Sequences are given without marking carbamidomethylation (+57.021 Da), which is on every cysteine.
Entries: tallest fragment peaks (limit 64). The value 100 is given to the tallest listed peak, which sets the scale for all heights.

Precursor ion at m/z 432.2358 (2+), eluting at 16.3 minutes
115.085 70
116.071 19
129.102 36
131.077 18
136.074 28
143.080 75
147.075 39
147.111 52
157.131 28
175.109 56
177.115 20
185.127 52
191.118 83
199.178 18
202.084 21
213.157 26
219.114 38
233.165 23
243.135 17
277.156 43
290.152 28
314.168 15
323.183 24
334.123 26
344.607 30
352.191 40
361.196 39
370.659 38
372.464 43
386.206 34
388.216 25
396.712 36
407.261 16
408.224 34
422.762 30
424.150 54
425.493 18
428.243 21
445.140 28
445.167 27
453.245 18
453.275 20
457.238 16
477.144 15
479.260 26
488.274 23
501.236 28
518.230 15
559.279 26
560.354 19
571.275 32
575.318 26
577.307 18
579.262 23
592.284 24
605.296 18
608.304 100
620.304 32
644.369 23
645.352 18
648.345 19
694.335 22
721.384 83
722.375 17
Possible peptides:
#1 AAIEAFNK 99%
Chemical formula: C39H62N10O12; Calculated monoisotopic mass: 862.4549 Da; Precursor error: +2.5 ppm; Intensity explained: 30%; Cleavages seen: 6 of 7; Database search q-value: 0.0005; From protein: Signal recognition particle subunit SRP68 (SRP68, Q9UHB9); Protein positions: 206-213; Taxon: Homo sapiens; Neutral mass: 862.457 Da; Residues whose order the peaks leave open: F6-N7
Matched peaks: 115.085 [a2], 129.102 [y1-H2O], 143.080 [b2], 147.111 [y1], 314.168 [internal-AIE], 352.191 [y6-H2O(2+)], 361.196 [y6(2+)], 396.712 [y7(2+)], 408.224 [y3], 479.260 [y4], 608.304 [y5], 721.384 [y6]

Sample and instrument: The origin of the sample is Homo sapiens. Conditions of this sample: strain: HepaRG; material: differentiated HepaRG cells; genotype: vector control. Protein digestion was performed with trypsin. The measurements were made on 6550 iFunnel Q-TOF LC/MS.